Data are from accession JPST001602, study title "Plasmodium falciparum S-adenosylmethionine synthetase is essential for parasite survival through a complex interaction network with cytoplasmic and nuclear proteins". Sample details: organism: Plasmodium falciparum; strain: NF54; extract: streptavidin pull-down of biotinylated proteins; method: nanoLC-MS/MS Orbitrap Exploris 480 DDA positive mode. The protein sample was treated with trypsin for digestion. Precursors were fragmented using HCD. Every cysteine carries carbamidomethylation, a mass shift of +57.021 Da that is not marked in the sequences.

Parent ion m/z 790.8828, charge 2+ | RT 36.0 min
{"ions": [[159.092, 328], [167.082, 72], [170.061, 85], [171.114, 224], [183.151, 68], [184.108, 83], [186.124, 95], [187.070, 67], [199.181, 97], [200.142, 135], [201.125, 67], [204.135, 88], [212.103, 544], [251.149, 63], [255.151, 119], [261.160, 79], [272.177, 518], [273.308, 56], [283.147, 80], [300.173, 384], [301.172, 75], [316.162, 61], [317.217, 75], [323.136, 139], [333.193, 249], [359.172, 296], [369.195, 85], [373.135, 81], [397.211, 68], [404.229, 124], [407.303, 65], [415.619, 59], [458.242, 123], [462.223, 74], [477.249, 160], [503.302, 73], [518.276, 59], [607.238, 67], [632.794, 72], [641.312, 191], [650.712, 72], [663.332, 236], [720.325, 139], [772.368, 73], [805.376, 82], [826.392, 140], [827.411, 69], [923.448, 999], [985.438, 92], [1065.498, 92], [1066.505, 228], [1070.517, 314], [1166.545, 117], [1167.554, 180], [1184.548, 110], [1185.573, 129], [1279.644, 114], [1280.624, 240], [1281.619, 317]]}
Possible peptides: {"LGEPNFPYWCLGK": 0.99}
Molecular formula: C75H105N17O19S | Calculated mass: 1579.7493 Da | Precursor mass error: +1.1 ppm | Bond coverage: 10 of 12
Labelled peaks: y2+ (204.135), y3+ (317.217), y4+ (477.249), y5+ (663.332), y6+ (826.392), y7+ (923.448), y7++ (462.223), y8+ (1070.517), y9+ (1184.548), y10+ (1281.619), y10++ (641.312), b2+ (171.114), b4+ (397.211), y2-H2O+ (186.124), y10-NH3++ (632.794), internal-PNF (359.172), internal-PYWC (607.238), internal-PYWCL (720.325), imm. W (159.092)